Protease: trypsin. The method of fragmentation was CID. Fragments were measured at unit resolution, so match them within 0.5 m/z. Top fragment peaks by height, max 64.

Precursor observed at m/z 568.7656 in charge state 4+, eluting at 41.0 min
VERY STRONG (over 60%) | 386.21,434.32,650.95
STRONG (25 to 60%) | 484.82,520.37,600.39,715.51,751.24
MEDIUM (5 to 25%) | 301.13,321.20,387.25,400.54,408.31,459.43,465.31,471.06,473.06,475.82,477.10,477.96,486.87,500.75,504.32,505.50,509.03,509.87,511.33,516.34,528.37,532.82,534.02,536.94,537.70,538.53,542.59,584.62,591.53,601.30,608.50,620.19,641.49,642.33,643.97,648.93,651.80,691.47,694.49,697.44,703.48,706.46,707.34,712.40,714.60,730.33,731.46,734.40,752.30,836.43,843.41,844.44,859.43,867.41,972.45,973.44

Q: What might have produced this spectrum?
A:
#1 LTREDDLETC[Carbamidomethyl]ATPEHLTDR	confident, 99%

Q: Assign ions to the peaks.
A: y5++ 321.20, y11+++ or y7++ 434.32, y8++ 484.82, b8++ 486.87, y4 504.32, y9++ 520.37, b9-H2O++ 528.37, y10++ 600.39, b10-H2O++ 608.50, y5 641.49, y11++ 650.95, b12++ 703.48, b6-H2O 712.40, y12++ 715.51, b6 730.33, b6 iso1 731.46, b7 843.41, b7 iso1 844.44, y7 867.41, b8 972.45, b8 iso1 973.44

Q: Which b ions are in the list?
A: b6, b7, b8 and b12.

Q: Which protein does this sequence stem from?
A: Leucine-rich repeat and fibronectin type III domain-containing protein 1 (Lrfn1, Q2WF71, Mus musculus), residues 266 to 284 (not unique: other genes encoding it, 2).

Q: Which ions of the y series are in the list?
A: y4, y5, y7, y8, y9, y10, y11 and y12.